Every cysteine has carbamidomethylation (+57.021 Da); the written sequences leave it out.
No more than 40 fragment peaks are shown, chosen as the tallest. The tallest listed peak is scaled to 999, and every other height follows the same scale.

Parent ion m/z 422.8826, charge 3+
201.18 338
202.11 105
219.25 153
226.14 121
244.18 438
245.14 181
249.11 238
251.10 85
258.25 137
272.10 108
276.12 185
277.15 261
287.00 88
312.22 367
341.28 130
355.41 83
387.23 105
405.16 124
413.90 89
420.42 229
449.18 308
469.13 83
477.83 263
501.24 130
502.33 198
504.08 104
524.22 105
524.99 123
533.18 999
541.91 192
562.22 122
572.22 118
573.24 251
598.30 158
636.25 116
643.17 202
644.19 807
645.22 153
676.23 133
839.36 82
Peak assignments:
312.22 y2 +HR
449.18 y3 +H
562.22 y4 +L
676.23 y5 +N
839.36 y6 +Y
420.42 y6(2+)
477.83 y7(2+) +D
541.91 y8(2+) +Q
598.30 y9(2+) +L
573.24 b5-H2O
Candidate peptides:
#1 ALQDYNLHHR: high, 99%
Mods: none | Chemical formula: C55H83N19O16 | Calculated mass: 1265.6265 Da | Error: -0.4 ppm | Intensity explained: 26% | Cleavages seen: 8 of 9 | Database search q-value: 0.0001 | From protein: NTD biosynthesis operon regulator NtdR (ntdR, O07567) | Residues: 200-209 | Stretches of unproven order: H9-R10

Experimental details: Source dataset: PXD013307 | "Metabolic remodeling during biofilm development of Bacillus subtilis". In terms of species, the sample is from Bacillus subtilis subsp. subtilis NCIB 3610 = ATCC 6051 = DSM 10. Sample conditions: strain: NCIB 3610; material: pellicle biofilm cells; time: 28 h. The protease used was trypsin. Fragmentation | HCD. Low-resolution MS/MS; allow 0.5 m/z on fragment masses.